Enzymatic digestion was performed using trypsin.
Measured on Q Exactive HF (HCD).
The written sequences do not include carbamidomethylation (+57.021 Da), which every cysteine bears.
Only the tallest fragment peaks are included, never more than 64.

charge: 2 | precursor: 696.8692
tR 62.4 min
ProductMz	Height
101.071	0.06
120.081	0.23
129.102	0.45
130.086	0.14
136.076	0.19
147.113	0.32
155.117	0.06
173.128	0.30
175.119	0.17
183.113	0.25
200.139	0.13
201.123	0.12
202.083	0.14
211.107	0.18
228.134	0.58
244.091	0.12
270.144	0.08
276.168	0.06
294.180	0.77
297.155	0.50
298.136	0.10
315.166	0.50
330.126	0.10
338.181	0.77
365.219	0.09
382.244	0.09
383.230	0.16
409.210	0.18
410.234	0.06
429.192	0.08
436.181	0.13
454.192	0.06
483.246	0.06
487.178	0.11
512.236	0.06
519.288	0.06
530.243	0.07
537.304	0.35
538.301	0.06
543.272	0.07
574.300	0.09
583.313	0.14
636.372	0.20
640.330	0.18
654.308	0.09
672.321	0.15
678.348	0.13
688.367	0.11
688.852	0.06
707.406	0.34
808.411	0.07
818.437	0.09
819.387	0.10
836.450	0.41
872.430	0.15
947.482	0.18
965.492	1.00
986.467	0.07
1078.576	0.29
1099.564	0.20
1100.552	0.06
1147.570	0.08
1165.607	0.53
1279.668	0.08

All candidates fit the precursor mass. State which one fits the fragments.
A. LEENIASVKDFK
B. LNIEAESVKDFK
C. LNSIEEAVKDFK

(C)
Matched b and y fragment ions: 8 for A, 11 for B and 17 for C.

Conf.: confident
Explained peaks: {"y(1)": 147.113, "y(2)": 294.180, "y(3)": 409.210, "y(4)": 537.304, "y(5)": 636.372, "y(6)": 707.406, "y(7)": 836.450, "y(8)": 965.492, "y(8)(2+)": 483.246, "y(9)": 1078.576, "y(10)": 1165.607, "y(10)(2+)": 583.313, "y(11)": 1279.668, "y(11)(2+)": 640.330, "b(2)": 228.134, "b(3)": 315.166, "b(10)": 1099.564, "y(1)-H2O": 129.102, "y(1)-NH3": 130.086, "y(2)-H2O": 276.168, "y(4)-H2O": 519.288, "y(7)-H2O": 818.437, "y(8)-H2O": 947.482, "y(10)-H2O(2+)": 574.300, "b(2)-NH3": 211.107, "b(3)-H2O": 297.155, "b(3)-NH3": 298.136, "b(4)-H2O": 410.234, "a(2)": 200.139, "precursor-NH3(2+)": 688.367, "internal SI-CO": 173.128, "internal SI-H2O": 183.113, "internal SI": 201.123, "internal NS": 202.083, "imm. F": 120.081}